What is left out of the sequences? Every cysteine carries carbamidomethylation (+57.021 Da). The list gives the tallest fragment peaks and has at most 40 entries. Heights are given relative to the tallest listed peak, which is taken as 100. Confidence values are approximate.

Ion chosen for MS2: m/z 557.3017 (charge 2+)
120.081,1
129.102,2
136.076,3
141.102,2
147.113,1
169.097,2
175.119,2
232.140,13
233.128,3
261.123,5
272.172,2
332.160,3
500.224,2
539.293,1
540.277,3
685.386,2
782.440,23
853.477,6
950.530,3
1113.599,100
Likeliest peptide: YPAPGAPELAK
Chance of being right: 99%
Modifications: none
Formula: C52H80N12O15
Calculated mass: 1112.5866 Da
Intensity explained: 84%
Cleavages seen: 5 of 10
Order taken from the database: G5-A10
Fragment annotation:
129.102,y(1)-H2O
136.076,imm. Y
147.113,y(1)
233.128,a(2)
261.123,b(2)
332.160,b(3)
685.386,y(7)
782.440,y(8)
853.477,y(9)
950.530,y(10)
1113.599,precursor

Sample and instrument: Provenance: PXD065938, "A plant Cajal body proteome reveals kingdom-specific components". This sample is of Nicotiana benthamiana origin. Recorded for this sample: material: leaf nuclear fractions and isolated Cajal bodies; extract: fluorescence-activated sorted nuclei and particles, crosslink reversed; method: label-free, Orbitrap Exploris 480, top20 HCD; pooled peak list. Proteolysis: trypsin. Processing: isotope clusters collapsed and converted to charge 1; other peaks left as measured.